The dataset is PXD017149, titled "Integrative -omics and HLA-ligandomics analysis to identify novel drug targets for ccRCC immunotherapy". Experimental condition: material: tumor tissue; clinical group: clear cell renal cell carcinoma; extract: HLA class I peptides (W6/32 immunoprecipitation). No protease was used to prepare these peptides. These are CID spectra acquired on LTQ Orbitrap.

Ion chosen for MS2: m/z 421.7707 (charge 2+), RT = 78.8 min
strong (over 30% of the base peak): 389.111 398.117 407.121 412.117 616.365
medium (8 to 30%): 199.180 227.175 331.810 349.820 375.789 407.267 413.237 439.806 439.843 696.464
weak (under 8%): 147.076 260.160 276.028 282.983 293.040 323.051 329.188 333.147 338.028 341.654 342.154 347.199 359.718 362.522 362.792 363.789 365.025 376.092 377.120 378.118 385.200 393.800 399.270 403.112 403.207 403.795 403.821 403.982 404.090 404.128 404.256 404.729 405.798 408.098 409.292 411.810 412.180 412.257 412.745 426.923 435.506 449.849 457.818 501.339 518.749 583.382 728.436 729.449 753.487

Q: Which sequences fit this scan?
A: LLDKIIGA
Assignment confidence: 85%
Alternative assignments: ILDKLLGA - 10%

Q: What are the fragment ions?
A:
147.08,y2
199.18,a2
227.18,b2
260.16,y3
501.34,y5
583.38,b5
616.37,y6
696.46,b6
729.45,y7
753.49,b7

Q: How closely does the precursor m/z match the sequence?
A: The calculated m/z equals 421.7709; accordingly, the error equals -0.5 ppm.

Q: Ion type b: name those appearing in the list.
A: b2, b5, b6 and b7.